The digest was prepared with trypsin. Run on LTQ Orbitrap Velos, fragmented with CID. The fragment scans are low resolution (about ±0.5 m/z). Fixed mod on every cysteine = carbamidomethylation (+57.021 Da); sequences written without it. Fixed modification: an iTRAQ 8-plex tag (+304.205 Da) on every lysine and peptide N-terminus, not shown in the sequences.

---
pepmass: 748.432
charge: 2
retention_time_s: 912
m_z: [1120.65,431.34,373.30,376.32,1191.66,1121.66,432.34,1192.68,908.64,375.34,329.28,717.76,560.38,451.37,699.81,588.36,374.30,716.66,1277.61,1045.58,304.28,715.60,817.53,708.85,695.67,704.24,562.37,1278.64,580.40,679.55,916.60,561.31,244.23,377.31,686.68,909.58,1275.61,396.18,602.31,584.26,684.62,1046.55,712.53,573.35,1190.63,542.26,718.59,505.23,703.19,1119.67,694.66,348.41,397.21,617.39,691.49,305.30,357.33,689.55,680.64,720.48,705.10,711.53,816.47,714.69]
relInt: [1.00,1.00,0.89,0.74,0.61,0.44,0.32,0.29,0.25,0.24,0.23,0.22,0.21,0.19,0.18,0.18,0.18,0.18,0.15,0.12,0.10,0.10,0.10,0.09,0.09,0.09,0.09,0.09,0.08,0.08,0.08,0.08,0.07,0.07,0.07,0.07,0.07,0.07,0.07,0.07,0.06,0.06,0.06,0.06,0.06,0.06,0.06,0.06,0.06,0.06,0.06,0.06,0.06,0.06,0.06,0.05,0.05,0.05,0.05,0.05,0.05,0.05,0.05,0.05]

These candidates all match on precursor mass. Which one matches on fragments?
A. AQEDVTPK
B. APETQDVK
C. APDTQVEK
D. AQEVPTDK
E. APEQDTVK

It's C: APDTQVEK.

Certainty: 99%
Fragment assignments:
* 348.41 = a1
* 376.32 = b1
* 377.31 = b1 iso1
* 451.37 = y1
* 560.38 = a3
* 562.37 = y2-H2O
* 580.40 = y2
* 588.36 = b3
* 679.55 = y3
* 689.55 = b4
* 817.53 = b5
* 908.64 = y5
* 909.58 = y5 iso1
* 916.60 = b6
* 1045.58 = b7
* 1046.55 = b7 iso1
* 1120.65 = y7
* 1121.66 = y7 iso1